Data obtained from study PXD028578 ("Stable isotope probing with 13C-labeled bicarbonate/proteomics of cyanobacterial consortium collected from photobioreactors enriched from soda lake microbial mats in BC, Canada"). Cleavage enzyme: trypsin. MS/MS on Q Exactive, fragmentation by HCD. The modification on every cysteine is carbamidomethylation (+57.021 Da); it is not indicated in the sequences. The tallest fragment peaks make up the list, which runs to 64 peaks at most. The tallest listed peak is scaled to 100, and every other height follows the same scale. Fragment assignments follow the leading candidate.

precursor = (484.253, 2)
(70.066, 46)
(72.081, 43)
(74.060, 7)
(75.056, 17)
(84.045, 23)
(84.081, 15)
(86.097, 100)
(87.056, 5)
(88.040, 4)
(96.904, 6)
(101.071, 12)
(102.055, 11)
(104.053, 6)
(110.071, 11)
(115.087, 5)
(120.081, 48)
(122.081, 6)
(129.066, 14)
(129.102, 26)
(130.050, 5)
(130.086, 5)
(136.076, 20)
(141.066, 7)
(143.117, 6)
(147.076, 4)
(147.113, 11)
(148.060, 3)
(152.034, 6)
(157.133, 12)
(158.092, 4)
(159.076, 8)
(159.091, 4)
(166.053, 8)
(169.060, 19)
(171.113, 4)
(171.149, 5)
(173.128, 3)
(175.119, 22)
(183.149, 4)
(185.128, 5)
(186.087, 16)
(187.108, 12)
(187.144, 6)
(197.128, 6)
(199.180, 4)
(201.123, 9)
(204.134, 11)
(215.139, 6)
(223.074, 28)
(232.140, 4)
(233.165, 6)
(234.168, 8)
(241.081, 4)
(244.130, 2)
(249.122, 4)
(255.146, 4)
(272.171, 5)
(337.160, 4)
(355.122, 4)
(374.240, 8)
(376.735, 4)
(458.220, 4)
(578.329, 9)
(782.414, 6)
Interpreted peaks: 147.113 = y1 +K; 204.134 = y2 +G; 374.240 = y4 +GL; 578.329 = y6 +GF; 782.414 = y8 +GF; 186.087 = b2 +GQ; 129.102 = y1-H2O; 130.086 = y1-NH3; 187.108 = y2-NH3; 169.060 = b2-NH3; 158.092 = a2; 84.045 = Imm-Q-NH3; 84.081 = Imm-K-NH3; 86.097 = Imm-L/I; 101.071 = Imm-Q; 120.081 = Imm-F
Sequence: GQGFGFGLGK
Confidence: 99%
Modifications: none; Molecular formula: C45H66N12O12; Bond coverage: 5 of 9; Cleavage: one end was not made by the enzyme